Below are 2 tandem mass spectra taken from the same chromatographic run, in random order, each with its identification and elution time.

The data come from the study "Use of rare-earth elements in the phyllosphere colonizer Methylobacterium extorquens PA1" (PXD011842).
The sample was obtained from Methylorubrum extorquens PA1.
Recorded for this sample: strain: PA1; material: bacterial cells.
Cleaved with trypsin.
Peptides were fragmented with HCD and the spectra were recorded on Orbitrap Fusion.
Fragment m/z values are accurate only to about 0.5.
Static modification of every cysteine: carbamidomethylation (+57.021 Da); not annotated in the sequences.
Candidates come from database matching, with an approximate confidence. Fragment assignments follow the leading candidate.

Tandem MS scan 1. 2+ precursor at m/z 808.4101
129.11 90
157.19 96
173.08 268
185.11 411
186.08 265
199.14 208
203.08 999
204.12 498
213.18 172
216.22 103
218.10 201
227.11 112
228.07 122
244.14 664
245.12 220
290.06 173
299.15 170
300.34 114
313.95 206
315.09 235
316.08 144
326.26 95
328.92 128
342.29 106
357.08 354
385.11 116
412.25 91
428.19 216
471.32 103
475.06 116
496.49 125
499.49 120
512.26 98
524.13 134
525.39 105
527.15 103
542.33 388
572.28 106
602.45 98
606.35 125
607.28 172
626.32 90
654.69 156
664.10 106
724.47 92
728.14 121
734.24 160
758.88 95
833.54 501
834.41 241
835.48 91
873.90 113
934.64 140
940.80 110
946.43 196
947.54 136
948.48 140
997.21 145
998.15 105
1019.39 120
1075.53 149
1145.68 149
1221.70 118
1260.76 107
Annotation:
218.10 y2 +AK
475.06 y4 +QE
606.35 y5 +M
734.24 y6 +Q
833.54 y7 +V
946.43 y8 +I
1145.68 y10 +AQ
173.08 b1 +[Carbamyl]-E
244.14 b2 +A
357.08 b3 +L
471.32 b4 +N
542.33 b5 +A
129.11 y1-18
524.13 b5-18
525.39 b5-17
216.22 a2
834.41 y7+i
947.54 y8+i
Proposed sequence: [Carbamyl]-EALNAQIVQMQEAK (0.90)
tR = 72.8 min

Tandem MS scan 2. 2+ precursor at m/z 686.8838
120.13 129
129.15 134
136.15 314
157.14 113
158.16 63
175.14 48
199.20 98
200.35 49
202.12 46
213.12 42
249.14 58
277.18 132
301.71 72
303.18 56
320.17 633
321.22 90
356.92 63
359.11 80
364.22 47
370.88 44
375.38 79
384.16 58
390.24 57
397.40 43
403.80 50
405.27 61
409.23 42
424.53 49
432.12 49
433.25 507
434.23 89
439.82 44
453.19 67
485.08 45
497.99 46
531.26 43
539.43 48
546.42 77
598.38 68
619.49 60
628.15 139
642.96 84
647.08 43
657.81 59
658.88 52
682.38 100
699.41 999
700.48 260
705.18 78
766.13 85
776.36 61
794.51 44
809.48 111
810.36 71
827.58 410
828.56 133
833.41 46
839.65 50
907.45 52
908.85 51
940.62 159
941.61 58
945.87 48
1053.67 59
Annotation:
175.14 y1 +R
359.11 y3 +AL
301.71 y6^2 +GGE
699.41 y7 +P
827.58 y8 +Q
940.62 y9 +I
1053.67 y10 +L
157.14 b1 +[Carbamyl]-L
320.17 b2 +Y
433.25 b3 +L
546.42 b4 +I
682.38 y7-17
809.48 y8-18
129.15 a1
136.15 Y immonium
434.23 b3+i
700.48 y7+i
810.36 y8-18+i
941.61 y9+i
Proposed sequence: [Carbamyl]-LYLIQPGGEALR (0.85); else other (0.15)
tR = 95.9 min